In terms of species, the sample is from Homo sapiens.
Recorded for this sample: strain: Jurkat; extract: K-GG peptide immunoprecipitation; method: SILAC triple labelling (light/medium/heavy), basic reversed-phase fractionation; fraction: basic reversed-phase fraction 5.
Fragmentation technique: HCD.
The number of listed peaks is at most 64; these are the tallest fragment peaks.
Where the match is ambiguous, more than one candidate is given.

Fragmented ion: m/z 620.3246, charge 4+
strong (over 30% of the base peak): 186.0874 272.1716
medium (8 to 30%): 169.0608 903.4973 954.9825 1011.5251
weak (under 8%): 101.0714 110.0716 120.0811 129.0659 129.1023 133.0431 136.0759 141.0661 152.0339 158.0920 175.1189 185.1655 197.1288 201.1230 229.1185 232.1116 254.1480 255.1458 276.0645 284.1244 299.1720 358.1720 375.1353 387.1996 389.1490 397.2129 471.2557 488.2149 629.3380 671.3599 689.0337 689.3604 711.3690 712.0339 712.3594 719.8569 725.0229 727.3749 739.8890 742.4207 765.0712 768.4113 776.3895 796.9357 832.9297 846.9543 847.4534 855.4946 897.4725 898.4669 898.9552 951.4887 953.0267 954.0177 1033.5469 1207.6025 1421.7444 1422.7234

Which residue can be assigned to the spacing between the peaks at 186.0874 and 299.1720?
The gap is 113.0846, which matches leucine or isoleucine (L/I), residue mass 113.0841.

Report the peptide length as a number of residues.
21 residues in total.

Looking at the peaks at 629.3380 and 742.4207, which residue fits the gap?
Here the gap is 113.0827, a match for leucine or isoleucine (L/I) with its residue mass of 113.0841.

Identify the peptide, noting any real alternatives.
GQLDC(cam)VITLHKDQDLIKDPRN
Certainty: high, 99%

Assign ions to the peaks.
186.0874,b2
169.0608,b2-NH3
903.4973,y15++
629.3380,y5
847.4534,y14++ isotope
765.0712,y19+++
846.9543,y14++
742.4207,y6
739.8890,y12++
389.1490,internal LDC(cam)
727.3749,y18+++
110.0716,imm. H
299.1720,b3
375.1353,internal DC(cam)V
158.0920,a2
133.0431,imm. C(cam)
953.0267,y16++
488.2149,internal LDC(cam)V
671.3599,y11++
101.0714,imm. Q
689.0337,y17+++

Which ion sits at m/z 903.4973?
The peak at m/z 903.4973 belongs to y15++, i.e. the last 15 residues (ITLHKDQDLIKDPRN), charge 2+.

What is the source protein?
Outer kinetochore KNL1 complex subunit KNL1 (KNL1, Q8NG31), residues 1403 to 1423.

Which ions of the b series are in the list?
b2 and b3.